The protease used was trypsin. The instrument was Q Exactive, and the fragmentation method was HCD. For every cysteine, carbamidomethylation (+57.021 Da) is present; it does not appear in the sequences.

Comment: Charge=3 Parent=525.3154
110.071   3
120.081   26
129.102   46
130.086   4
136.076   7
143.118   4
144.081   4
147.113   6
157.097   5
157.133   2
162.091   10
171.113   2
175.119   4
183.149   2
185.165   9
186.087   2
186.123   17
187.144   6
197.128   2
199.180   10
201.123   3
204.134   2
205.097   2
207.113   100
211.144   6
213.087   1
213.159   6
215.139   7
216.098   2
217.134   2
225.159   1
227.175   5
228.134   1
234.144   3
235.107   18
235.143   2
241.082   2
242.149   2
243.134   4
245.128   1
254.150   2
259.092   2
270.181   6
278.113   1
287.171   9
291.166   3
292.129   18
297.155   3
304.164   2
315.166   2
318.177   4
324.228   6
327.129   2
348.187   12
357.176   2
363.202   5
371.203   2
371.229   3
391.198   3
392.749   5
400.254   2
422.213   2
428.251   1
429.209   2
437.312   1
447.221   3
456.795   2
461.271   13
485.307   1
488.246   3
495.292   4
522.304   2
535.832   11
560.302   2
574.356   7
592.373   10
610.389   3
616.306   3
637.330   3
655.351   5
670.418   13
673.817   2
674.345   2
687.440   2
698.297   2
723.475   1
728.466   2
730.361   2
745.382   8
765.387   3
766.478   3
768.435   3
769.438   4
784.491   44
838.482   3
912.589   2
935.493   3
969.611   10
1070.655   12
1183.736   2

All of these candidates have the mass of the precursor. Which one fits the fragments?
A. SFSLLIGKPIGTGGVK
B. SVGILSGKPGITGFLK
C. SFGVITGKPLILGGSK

C.

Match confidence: high, 99%
Peak labels: 207.113 is a2+ | 129.102 is y1-H2O+ | 784.491 is y8+ | 120.081 is immonium F | 235.107 is b2+ | 292.129 is b3+ | 186.123 is int(GK) | 670.418 is y14++ | 461.271 is y5+ | 1070.655 is y11+ | 348.187 is y4+ | 535.832 is y11++ | 969.611 is y10+ | 592.373 is y12++ | 199.180 is int(LI-CO) | 185.165 is int(VI-CO) | 287.171 is int(TGK) | 215.139 is int(IT) | 574.356 is y6+ | 147.113 is y1+ | 324.228 is int(PLI) | 211.144 is int(PL) | 213.159 is int(VI) | 270.181 is int(GVI) | 187.144 is int(IT-CO) | 227.175 is int(LI) | 392.749 is y8++ | 363.202 is a4+ | 157.097 is int(GV) | 130.086 is y1-NH3+ | 143.118 is int(LG-CO) | 371.229 is int(GVIT) | 234.144 is y2+ | 766.478 is y8-H2O+ | 391.198 is b4+ | 291.166 is y3+ | 171.113 is int(LG) | 205.097 is int(FG) | 912.589 is y9+ | 687.440 is y7+ | 183.149 is int(PL-CO) | 197.128 is int(IT-H2O) | 1183.736 is y12+ | 315.166 is int(LGGS) | 456.795 is y9++ | 304.164 is int(FGV) | 400.254 is int(ITGK) | 485.307 is y10++ | 437.312 is int(PLIL) | 228.134 is int(LGG)